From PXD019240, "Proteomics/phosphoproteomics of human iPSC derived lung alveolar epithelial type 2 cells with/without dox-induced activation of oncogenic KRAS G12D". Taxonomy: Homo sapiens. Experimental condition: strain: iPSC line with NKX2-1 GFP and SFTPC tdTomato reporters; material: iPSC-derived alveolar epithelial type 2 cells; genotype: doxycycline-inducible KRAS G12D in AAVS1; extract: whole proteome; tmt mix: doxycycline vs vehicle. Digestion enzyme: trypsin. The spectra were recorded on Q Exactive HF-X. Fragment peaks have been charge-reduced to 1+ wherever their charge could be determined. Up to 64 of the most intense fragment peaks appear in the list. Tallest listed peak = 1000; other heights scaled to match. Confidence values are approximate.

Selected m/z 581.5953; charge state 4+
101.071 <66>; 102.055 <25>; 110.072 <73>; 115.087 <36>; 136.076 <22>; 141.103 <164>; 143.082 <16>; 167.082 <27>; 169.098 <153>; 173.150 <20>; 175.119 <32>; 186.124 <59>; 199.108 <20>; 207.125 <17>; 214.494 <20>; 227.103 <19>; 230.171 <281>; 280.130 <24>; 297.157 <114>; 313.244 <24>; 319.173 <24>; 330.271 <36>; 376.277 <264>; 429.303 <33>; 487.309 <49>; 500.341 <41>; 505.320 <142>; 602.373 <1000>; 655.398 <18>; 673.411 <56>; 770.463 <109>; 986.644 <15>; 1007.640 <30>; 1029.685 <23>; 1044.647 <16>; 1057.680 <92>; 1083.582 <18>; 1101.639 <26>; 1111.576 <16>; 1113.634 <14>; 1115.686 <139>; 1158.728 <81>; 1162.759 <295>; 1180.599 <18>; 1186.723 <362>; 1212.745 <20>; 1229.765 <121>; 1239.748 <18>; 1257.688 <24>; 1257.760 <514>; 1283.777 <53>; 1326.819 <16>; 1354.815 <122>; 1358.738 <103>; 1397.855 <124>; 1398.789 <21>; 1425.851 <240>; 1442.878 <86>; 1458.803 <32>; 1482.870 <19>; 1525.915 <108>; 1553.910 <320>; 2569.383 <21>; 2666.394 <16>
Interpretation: AAK[TMT6plex]EAK[TMT6plex]EAPAQPAPEK[TMT6plex] (firm, 98%)
Chemical formula: C95[13C]12H178N23[15N]3O30
Monoisotopic mass: 2322.3516 Da
Mass error: +0.2 ppm
Cleavages seen: 12 of 15
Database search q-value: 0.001
Protein's organism: Homo sapiens
Measured neutral mass: 2322.352 Da
Stretches of unproven order: E4-K6
Assignments: imm Q (101.071), imm E (102.055), a2 (115.087), int AP-CO (141.103), b2 (143.082), int AP (169.098), int PE-CO (199.108), int PE (227.103), intact tag (230.171), int PAQ (297.157), y1 (376.277), int AK[TMT6plex] (429.303), y2-H2O (487.309), b3 (500.341), y2 (505.320), y3 (602.373), y4-H2O (655.398), y4 (673.411), y5 (770.463), a6 (1029.685), b6 (1057.680), a7 (1158.728), b7 (1186.723), a8 (1229.765), b8-H2O (1239.748), b8 (1257.760), a9 (1326.819), b9 (1354.815), a10 (1397.855), b10 (1425.851), a11 (1525.915), b11 (1553.910)